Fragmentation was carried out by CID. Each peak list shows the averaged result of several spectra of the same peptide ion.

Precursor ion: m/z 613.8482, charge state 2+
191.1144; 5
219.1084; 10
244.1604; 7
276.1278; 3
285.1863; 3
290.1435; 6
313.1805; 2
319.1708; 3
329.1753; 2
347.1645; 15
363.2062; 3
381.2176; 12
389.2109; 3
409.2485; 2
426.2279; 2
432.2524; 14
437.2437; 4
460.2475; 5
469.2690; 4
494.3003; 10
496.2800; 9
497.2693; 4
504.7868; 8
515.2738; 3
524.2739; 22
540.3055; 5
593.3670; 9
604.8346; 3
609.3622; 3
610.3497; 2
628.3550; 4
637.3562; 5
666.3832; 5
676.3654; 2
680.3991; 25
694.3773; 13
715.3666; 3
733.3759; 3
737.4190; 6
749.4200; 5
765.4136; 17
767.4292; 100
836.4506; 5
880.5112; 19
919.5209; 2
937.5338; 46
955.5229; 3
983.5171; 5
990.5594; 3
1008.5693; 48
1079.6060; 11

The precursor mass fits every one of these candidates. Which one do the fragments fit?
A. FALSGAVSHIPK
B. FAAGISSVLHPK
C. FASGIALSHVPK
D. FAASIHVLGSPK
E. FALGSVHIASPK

B fits best.

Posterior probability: 0.99
Peak annotations: y_7 767.4292; y_10 1008.5693; y_9 937.5338; y_6 680.3991; y_8 880.5112; b_4 347.1645; a_5 432.2524; y_3 381.2176; y_11 1079.6060; b_2 219.1084; y_4 494.3003; y_5 593.3670; y_10^2 504.7868; y_2 244.1604; b_3 290.1435; y_11^2 540.3055; b_10 983.5171; y_7-H2O 749.4200; a_2 191.1144; b_5 460.2475; internal SVLH 437.2437; y_9^2 469.2690; a_4 319.1708; y_3-H2O 363.2062; a_10 955.5229; p-H2O^2 604.8346; y_10-H2O 990.5594; b_8-H2O 715.3666; b_8 733.3759; internal AAGI 313.1805; y_9-H2O 919.5209; internal AGIS 329.1753